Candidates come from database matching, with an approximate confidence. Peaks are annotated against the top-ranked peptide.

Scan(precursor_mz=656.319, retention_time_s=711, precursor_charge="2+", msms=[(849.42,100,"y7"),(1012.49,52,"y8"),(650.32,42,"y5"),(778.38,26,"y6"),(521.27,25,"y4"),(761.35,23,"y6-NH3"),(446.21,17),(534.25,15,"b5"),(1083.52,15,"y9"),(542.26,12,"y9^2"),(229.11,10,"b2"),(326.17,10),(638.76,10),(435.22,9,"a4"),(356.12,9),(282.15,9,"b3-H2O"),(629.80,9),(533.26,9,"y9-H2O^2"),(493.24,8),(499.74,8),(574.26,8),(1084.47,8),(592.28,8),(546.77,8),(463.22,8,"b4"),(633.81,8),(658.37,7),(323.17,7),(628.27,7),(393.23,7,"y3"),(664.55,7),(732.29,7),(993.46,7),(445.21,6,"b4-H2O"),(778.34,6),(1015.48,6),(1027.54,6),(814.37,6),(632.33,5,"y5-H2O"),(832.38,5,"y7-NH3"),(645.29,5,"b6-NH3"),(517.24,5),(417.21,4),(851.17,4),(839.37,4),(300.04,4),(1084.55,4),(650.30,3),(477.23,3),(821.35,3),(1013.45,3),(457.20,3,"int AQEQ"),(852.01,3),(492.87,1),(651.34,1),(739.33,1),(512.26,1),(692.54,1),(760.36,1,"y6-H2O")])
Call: EVAYAQEQFAR
Posterior probability: 0.99
Mods: none | Calculated monoisotopic mass: 1310.6255 Da | From protein: Activator of SKN7 protein 10 (ASK10, P48361) | Residues: 137-147 | Observed mass: 1310.623 Da

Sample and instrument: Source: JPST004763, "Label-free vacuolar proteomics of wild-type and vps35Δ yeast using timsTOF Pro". The biological material was derived from Saccharomyces cerevisiae. Digest: trypsin. The mass spectrometer used for acquisition was timsTOF Pro.